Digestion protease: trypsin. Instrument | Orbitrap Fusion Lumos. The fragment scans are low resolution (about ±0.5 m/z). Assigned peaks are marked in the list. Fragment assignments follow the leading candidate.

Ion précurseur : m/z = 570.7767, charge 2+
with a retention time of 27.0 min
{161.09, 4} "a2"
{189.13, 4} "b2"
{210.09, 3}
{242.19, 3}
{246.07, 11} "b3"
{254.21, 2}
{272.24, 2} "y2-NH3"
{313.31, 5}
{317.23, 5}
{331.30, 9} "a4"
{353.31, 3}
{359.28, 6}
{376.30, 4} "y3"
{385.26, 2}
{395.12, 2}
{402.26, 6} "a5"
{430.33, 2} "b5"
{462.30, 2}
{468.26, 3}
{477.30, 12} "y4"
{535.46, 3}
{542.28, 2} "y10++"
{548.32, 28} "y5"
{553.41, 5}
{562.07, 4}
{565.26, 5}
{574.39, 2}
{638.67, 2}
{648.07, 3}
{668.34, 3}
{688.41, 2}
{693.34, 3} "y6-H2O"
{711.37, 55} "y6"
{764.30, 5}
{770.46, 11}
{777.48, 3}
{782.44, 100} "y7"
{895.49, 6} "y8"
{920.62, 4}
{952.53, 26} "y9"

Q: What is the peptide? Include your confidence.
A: {"GMGIAYATSNR": 0.99}

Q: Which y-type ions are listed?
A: y3, y4, y5, y6, y7, y8, y9 and y10.

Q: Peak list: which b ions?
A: b2, b3 and b5.

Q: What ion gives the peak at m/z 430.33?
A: The m/z 430.33 peak is b5, meaning the first 5 residues (GMGIA), charge 1+.

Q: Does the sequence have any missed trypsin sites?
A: There are none.